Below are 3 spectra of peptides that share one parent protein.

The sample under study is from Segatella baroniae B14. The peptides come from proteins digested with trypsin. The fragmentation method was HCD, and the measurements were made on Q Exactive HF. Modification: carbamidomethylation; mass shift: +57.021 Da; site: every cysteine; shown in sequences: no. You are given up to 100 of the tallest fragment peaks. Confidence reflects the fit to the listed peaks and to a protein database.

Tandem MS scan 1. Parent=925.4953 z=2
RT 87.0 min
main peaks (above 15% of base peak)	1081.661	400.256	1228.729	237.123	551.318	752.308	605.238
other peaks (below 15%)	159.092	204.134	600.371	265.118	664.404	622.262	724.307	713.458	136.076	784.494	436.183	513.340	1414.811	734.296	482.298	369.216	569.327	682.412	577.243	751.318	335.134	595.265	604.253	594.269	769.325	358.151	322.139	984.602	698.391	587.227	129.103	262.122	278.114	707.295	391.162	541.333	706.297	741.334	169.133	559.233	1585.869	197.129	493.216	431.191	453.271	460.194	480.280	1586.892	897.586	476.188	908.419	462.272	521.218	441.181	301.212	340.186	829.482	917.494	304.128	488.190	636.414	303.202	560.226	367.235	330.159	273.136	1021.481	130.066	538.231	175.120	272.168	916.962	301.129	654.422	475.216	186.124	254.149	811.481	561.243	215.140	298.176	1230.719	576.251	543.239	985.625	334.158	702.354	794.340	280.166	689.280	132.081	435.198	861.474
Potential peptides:
* TYGNWFPSLALSLPVGK | 99%
Peak identities: 129.10 y1-H2O+; 136.08 imm(Y); 159.09 imm(W); 169.13 internal-PV-CO; 186.12 y2-H2O+; 197.13 internal-PV; 204.13 y2+; 237.12 a2+; 254.15 internal-PVG; 265.12 b2+; 273.14 internal-NW-CO; 280.17 internal-PSL-H2O; 298.18 internal-PSL; 301.13 internal-NW; 303.20 y3+; 304.13 b3-H2O+; 322.14 b3+; 335.13 internal-YGN; 358.15 internal-GNW; 367.24 internal-LPVG; 369.22 internal-PSLA; 400.26 y4+; 436.18 b4+; 482.30 internal-PSLAL; 513.34 y5+; 521.22 internal-YGNW; 541.33 y11++; 569.33 internal-PSLALS; 594.27 a5+; 600.37 y6+; 604.25 b5-H2O+; 605.24 b5-NH3+; 622.26 b5+; 713.46 y7+; 741.33 a6+; 751.32 b6-H2O+; 752.31 b6-NH3+; 769.33 b6+; 784.49 y8+; 897.59 y9+; 984.60 y10+; 1081.66 y11+; 1228.73 y12+; 1414.81 y13+; 1585.87 y15+

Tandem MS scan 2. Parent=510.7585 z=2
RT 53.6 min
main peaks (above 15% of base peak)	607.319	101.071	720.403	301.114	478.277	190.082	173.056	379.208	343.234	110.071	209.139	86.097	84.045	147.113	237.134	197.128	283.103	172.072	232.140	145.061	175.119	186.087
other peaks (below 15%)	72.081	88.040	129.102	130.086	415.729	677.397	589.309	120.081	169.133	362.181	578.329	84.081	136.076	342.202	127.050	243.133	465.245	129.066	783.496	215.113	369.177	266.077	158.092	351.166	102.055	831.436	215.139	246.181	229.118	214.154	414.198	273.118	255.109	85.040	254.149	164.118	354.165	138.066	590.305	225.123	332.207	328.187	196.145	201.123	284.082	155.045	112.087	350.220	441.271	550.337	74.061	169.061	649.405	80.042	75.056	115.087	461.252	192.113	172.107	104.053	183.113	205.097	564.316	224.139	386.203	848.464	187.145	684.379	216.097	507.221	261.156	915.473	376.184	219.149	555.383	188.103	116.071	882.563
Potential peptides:
* DGQIEVFGR | 99%
Peak identities: 72.08 imm(V); 84.05 imm(E-H2O); 86.10 imm(L/I); 88.04 a1+; 101.07 imm(Q); 102.06 imm(E); 112.09 imm(R-NH3); 120.08 imm(F); 145.06 a2+; 155.05 b2-H2O+; 158.09 y1-NH3+; 173.06 b2+; 175.12 y1+; 186.09 internal-GQ; 201.12 internal-EV-CO; 205.10 internal-FG; 215.11 y2-NH3+; 215.14 internal-IE-CO; 225.12 internal-IE-H2O; 229.12 internal-EV; 232.14 y2+; 243.13 internal-IE; 273.12 a3+; 283.10 b3-H2O+; 301.11 b3+; 342.20 internal-IEV; 362.18 y3-NH3+; 376.18 internal-EVF; 379.21 y3+; 386.20 a4+; 414.20 b4+; 415.73 y7-H2O++; 461.25 y4-NH3+; 478.28 y4+; 589.31 y5-H2O+; 607.32 y5+; 720.40 y6+; 831.44 y7-NH3+; 848.46 y7+
Probably mixed in: HVIDLVPVK (2+, m/z 510.31): 147.11 y1+; 237.13 b2+; 246.18 y2+; 343.23 y3+; 350.22 b3+; 465.25 b4+; 555.38 y5+; 578.33 b5+; 677.40 b6+; 783.50 y7+; 882.56 y8+

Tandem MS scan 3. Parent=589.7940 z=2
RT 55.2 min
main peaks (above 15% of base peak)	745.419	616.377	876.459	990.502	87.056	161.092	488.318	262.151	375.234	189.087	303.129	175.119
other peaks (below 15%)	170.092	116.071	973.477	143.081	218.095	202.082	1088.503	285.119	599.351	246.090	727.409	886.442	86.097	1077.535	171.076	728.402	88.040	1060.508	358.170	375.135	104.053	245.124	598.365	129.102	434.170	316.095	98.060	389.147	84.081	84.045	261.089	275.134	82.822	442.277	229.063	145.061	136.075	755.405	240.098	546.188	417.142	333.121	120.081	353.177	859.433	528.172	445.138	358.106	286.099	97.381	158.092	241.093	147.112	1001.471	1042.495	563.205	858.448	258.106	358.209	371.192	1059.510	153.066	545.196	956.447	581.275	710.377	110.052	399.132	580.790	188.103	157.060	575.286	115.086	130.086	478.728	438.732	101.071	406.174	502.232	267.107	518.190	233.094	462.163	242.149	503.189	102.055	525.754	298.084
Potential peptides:
* TSNMEQLLSR | 99%
Peak identities: 84.05 imm(E-H2O); 86.10 imm(L/I); 87.06 imm(N); 101.07 imm(Q); 102.06 imm(E); 104.05 imm(M); 158.09 y1-NH3+; 161.09 a2+; 171.08 b2-H2O+; 175.12 y1+; 189.09 b2+; 202.08 internal-SN; 218.10 internal-NM-CO; 233.09 internal-ME-CO; 240.10 internal-EQ-H2O; 242.15 internal-QL; 245.12 y2-NH3+; 246.09 internal-NM; 258.11 internal-EQ; 261.09 internal-ME; 262.15 y2+; 275.13 a3+; 285.12 b3-H2O+; 286.10 b3-NH3+; 303.13 b3+; 333.12 internal-SNM; 358.21 y3-NH3+; 371.19 internal-EQL; 375.14 internal-NME; 375.23 y3+; 389.15 internal-MEQ; 406.17 a4+; 417.14 b4-NH3+; 434.17 b4+; 438.73 y7++; 462.16 internal-SNME; 488.32 y4+; 502.23 internal-MEQL; 503.19 internal-NMEQ; 545.20 b5-H2O+; 546.19 b5-NH3+; 580.79 precursor-H2O++; 598.37 y5-H2O+; 599.35 y5-NH3+; 616.38 y5+; 727.41 y6-H2O+; 745.42 y6+; 858.45 y7-H2O+; 859.43 y7-NH3+; 876.46 y7+; 973.48 y8-NH3+; 990.50 y8+; 1060.51 y9-NH3+; 1077.54 y9+

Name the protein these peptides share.
TonB-dependent receptor domain protein (PBR_2767, D8DZ54).

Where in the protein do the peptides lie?
TSNMEQLLSR (117-126), DGQIEVFGR (134-142), TYGNWFPSLALSLPVGK (488-504).

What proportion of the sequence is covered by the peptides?
36 of 757 residues covered (5%).